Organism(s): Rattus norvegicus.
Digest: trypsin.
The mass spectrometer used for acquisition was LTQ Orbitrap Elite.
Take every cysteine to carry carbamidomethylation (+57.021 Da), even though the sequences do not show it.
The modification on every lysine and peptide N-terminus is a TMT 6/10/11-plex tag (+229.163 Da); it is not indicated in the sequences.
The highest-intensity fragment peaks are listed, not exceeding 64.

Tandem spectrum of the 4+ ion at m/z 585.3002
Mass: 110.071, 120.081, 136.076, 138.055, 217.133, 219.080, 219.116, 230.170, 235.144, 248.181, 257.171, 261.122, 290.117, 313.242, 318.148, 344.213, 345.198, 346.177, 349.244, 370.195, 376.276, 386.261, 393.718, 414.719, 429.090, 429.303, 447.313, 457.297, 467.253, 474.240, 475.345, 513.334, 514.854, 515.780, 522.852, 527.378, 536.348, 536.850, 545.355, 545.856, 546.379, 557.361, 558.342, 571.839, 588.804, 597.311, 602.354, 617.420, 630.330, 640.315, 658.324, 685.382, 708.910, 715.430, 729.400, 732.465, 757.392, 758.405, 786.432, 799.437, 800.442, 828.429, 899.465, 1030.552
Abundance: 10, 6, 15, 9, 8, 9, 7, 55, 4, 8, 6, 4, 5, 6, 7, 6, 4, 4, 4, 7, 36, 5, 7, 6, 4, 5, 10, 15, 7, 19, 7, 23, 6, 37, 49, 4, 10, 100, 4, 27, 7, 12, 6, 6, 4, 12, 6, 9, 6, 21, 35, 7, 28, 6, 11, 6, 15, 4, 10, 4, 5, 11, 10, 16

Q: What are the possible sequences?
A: DEPSVAAM[+15.9949]VYPFTGDHK 99%

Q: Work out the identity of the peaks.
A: 110.071 = imm(H) | 120.081 = imm(F) | 136.076 = imm(Y) | 230.170 = cleaved tag | 257.171 = y2²⁺ | 290.117 = int(AAM[+15.9949]) | 318.148 = int(AM[+15.9949]V) | 345.198 = b1 | 346.177 = int(PFT) | 376.276 = y1 | 393.718 = y5²⁺ | 467.253 = y6²⁺ | 474.240 = b2 | 513.334 = y2 | 515.780 = y7²⁺ | 588.804 = y8-NH3²⁺ | 597.311 = y8²⁺ | 630.330 = a4 | 640.315 = b4-H2O | 658.324 = b4 | 685.382 = y4 | 729.400 = a5 | 757.392 = b5 | 786.432 = y5 | 828.429 = b6 | 899.465 = b7 | 1030.552 = y7

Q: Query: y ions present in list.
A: y1, y2, y4, y5, y6, y7 and y8.

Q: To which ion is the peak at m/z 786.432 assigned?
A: m/z 786.432 is due to y5, that is, the last 5 residues (TGDHK), charge 1+.

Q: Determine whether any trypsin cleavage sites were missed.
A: The peptide contains none.